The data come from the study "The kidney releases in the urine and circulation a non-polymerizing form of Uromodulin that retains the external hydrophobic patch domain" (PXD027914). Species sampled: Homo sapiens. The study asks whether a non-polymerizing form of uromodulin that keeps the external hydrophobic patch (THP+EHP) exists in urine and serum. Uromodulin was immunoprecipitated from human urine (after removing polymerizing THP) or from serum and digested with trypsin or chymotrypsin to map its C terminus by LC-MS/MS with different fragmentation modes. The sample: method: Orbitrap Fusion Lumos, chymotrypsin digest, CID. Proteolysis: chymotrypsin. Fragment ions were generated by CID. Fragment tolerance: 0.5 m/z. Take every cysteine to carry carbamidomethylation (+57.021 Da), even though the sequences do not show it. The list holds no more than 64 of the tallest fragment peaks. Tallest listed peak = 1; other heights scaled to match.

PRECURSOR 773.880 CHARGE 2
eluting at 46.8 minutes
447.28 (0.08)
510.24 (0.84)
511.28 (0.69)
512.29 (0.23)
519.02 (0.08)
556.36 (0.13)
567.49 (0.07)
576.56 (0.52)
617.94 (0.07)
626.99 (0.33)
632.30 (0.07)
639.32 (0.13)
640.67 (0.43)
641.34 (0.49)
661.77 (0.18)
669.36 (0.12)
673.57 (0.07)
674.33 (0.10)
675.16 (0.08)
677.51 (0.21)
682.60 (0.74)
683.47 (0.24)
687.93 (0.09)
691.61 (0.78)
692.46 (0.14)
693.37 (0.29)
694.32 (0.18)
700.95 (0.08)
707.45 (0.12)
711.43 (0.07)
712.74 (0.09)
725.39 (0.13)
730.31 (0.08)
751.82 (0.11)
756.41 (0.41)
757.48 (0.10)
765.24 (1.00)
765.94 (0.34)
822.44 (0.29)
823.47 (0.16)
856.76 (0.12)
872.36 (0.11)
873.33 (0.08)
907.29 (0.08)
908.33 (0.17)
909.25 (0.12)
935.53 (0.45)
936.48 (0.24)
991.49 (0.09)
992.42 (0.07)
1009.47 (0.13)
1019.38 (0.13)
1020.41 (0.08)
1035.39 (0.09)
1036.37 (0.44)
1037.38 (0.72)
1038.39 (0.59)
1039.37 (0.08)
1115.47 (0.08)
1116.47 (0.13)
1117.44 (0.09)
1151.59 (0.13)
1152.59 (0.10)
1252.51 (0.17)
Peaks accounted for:
* 725.39 = y6+
* 991.49 = y8+ +HE
* 687.93 = y11++ +NRL
* 556.36 = b5+
* 693.37 = b6+ +H
* 822.44 = b7+ +E
* 935.53 = b8+ +I
* 1151.59 = b10+ +TN(deam)
* 576.56 = b10++
* 691.61 = b12++ +ET
* 567.49 = b10-H2O++
* 765.24 = precursor-H2O++
* 823.47 = b7+ isotope
* 936.48 = b8+ isotope
* 1152.59 = b10+ isotope
Best hit: TANRLHEITN(deam)ETF (80%)